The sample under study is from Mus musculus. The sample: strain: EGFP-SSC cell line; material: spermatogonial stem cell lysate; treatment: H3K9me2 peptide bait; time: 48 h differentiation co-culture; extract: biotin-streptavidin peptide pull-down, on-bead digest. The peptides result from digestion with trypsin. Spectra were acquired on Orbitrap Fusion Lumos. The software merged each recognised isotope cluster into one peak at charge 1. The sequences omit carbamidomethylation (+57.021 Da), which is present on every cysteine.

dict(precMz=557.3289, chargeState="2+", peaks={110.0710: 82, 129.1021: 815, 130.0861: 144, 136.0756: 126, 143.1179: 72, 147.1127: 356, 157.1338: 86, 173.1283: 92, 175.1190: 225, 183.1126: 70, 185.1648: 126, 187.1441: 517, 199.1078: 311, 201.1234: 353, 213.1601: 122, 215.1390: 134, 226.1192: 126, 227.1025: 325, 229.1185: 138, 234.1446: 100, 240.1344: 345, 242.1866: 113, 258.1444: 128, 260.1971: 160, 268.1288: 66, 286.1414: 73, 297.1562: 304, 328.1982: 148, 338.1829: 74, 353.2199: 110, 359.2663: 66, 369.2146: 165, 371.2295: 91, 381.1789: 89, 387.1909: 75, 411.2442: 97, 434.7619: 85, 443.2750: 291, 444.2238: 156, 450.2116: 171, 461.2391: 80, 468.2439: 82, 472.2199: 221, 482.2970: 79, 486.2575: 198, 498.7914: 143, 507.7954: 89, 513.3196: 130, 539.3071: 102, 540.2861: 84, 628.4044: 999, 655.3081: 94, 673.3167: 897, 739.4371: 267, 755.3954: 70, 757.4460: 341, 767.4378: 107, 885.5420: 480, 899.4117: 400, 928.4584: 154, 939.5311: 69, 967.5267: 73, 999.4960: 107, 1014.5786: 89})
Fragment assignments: 147.1127: y1, 260.1971: y2, 359.2663: y3, 628.4044: y6, 757.4460: y7, 885.5420: y8, 443.2750: y8 2+, 1014.5786: y9, 507.7954: y9 2+, 229.1185: b2, 486.2575: b4, 755.3954: b7, 129.1021: y1-H2O, 130.0861: y1-NH3, 242.1866: y2-H2O, 739.4371: y7-H2O, 434.7619: y8-NH3 2+, 498.7914: y9-H2O 2+, 468.2439: b4-H2O, 201.1234: a2, 369.2146: internal PTAV, 387.1909: internal EKE, 482.2970: internal PTAVL
Top candidate: VEKEPTAVLK (confident)
Calculated mass: 1112.6441 Da
Precursor error: -0.8 ppm
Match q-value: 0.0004
Source protein: HEAT repeat-containing protein 1 (Heatr1, G3X9B1)
Position in protein: 1045-1054
Taxon: Mus musculus
Precursor neutral mass: 1112.643 Da
Order taken from the database: P5-A7